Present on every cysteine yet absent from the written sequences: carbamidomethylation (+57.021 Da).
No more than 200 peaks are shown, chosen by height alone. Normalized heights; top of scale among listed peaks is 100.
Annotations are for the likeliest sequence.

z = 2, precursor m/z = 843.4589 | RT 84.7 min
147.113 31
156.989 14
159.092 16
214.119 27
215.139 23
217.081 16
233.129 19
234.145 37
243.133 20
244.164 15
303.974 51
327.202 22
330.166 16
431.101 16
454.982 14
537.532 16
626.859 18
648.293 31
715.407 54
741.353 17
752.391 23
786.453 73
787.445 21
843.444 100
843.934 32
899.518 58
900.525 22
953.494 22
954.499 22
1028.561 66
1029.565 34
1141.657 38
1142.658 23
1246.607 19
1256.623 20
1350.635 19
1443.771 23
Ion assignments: {"715.407": "y6", "786.453": "y7 +A", "899.518": "y8 +I", "1028.561": "y9 +E", "1141.657": "y10 +L", "1443.771": "y13 +SSQ", "243.133": "b2 +LE", "330.166": "b3 +S", "626.859": "y11-NH3 2+", "953.494": "b9-H2O", "215.139": "a2", "217.081": "int ES", "900.525": "y8 13C", "954.499": "b9-H2O 13C", "1029.565": "y9 13C", "1142.658": "y10 13C"}
Shortlist:
- LESSQLEIAGLEQLR: firm
Mods: none
Precursor mass error: +2.2 ppm
Explained intensity: 49%
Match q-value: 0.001
Protein's organism: Bos taurus
Stretches of unproven order: L1-E2, S4-Q5, G10-R15

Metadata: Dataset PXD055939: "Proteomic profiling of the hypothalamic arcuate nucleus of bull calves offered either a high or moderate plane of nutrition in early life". The sample under study is from Bos taurus. Experimental condition: material: hypothalamic arcuate nucleus. Digestion was done with trypsin. Instrument: Q Exactive HF, HCD.